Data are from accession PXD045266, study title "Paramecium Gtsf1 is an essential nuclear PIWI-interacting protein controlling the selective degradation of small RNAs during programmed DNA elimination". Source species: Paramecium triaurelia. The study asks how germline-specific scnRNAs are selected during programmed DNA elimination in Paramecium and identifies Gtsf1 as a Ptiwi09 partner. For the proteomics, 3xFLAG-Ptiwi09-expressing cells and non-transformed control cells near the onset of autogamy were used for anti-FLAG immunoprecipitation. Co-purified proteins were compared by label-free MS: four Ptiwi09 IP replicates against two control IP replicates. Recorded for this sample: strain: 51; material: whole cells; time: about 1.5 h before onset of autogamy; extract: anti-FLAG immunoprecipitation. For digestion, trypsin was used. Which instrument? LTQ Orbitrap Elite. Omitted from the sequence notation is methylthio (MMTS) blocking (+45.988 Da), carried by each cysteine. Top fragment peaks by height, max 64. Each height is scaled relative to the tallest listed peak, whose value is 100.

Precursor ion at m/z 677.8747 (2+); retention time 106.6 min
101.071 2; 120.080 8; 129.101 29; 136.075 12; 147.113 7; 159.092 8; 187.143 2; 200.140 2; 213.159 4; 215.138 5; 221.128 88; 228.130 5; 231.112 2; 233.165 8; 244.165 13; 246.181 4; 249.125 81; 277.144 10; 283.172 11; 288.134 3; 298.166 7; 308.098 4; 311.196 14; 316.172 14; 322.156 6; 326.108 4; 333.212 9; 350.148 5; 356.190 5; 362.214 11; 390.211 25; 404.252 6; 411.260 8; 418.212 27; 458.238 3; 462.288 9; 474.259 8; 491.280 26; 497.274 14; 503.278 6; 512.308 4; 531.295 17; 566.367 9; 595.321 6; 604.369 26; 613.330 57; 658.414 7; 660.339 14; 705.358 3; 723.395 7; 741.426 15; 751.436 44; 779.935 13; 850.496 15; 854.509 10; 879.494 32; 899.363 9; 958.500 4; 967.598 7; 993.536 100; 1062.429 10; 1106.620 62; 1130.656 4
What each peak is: 147.113 is y1, 246.181 is y2, 333.212 is y3, 404.252 is y4, 491.280 is y5, 604.369 is y6, 751.436 is y7, 879.494 is y8, 993.536 is y9, 497.274 is y9²⁺, 1106.620 is y10, 249.125 is b2, 362.214 is b3, 129.101 is y1-H2O, 474.259 is y5-NH3, 231.112 is b2-H2O, 458.238 is b4-H2O, 221.128 is a2, 101.071 is Q immonium, 120.080 is F immonium
Candidate peptides: {"TFINQFLSASVK": 0.99}
Modifications: none; Molecular formula: C63H99N15O18; Calculated monoisotopic mass: 1353.7293 Da; Bond coverage: 10 of 11; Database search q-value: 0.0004; Protein: RAP domain-containing protein (POCTA_138.1.T0120374, A0A8S1SNH2); Position in protein: 14-25; Observed mass: 1353.735 Da